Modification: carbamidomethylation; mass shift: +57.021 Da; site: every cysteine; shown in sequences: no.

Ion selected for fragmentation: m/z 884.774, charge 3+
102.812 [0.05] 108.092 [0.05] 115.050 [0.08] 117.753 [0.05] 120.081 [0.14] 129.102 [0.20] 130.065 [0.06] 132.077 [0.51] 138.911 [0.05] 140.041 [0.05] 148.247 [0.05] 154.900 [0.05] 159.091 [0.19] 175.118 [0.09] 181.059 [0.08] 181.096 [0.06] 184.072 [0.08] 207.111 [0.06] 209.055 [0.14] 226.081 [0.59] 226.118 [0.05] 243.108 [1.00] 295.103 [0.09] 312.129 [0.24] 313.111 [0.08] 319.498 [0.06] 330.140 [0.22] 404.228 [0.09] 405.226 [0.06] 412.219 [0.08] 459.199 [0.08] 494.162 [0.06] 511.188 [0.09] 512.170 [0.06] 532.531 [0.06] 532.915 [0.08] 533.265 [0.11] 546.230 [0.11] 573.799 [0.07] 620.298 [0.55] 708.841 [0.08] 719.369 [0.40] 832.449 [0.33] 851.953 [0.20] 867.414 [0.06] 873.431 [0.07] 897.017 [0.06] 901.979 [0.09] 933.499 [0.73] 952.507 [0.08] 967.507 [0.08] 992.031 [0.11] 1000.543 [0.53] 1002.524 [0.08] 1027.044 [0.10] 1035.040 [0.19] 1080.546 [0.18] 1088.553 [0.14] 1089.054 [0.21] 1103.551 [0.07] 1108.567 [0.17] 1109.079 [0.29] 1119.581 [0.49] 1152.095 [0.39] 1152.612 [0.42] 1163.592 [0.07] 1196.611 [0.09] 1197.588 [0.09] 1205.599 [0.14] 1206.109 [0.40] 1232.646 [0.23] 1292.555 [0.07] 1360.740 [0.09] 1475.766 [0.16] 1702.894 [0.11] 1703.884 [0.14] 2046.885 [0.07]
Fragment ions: 175.118 (y1), 404.228 (y3), 533.265 (y4), 620.298 (y5), 719.369 (y6), 832.449 (y7), 933.499 (y8), 1119.581 (y9), 1232.646 (y10), 1360.740 (y11), 1475.766 (y12), 1702.894 (y14), 851.953 (y14²⁺), 1088.553 (y18²⁺), 1205.599 (y20²⁺), 243.108 (b2), 330.140 (b3), 1292.555 (b11), 1196.611 (y20-H2O²⁺), 226.081 (b2-NH3), 312.129 (b3-H2O), 313.111 (b3-NH3), 459.199 (b4-H2O), 120.081 (imm. F), 159.091 (imm. W), 1089.054 (y18²⁺+i), 1703.884 (y14+i)
Possible identities:
#1 NQSFCP[Oxidation]TVNLDKLWTLVSEQTR (prob. 65%)
Measured neutral mass: 2651.300 Da

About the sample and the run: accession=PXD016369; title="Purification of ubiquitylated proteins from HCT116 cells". Species sampled: Homo sapiens. Sample details: strain: HCT116; material: cells; health: colon carcinoma; treatment: untreated; dose: 0 M; time: 0 min; extract: di-Gly peptide enrichment of TUBE-captured ubiquitylated proteins. Digested with trypsin. Analysis was carried out on Q Exactive.